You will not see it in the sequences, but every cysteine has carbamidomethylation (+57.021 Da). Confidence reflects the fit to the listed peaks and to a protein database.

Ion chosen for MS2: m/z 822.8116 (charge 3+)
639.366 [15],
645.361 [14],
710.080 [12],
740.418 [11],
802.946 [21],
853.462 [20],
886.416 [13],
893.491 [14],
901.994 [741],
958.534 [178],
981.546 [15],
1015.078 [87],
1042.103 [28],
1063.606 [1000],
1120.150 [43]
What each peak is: 645.361 (y11++); 802.946 (y14++ +TTI); 853.462 (y15++ +T); 901.994 (y16++ +P); 958.534 (y17++ +L); 1015.078 (y18++ +I); 1063.606 (y19++ +P); 1120.150 (y20++ +L); 981.546 (y8-NH3+); 893.491 (y16-NH3++)
Sequences that fit:
  LNLPILPTTTIGSFPQTVELRR [0.90]
Elemental formula: C112H188N30O32
Calculated monoisotopic mass: 2465.4006 Da
Precursor error: +5.0 ppm
Explained intensity: 96%
Cleavages seen: 8 of 21
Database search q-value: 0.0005
Neutral mass: 2465.413 Da

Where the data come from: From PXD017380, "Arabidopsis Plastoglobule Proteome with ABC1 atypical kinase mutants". The biological material was derived from Arabidopsis thaliana. Sample conditions: strain: Col-0; time: 2.5 weeks growth; medium: soil, 16 hour photoperiod. Digestion was done with trypsin. Note that the instrument was Q Exactive.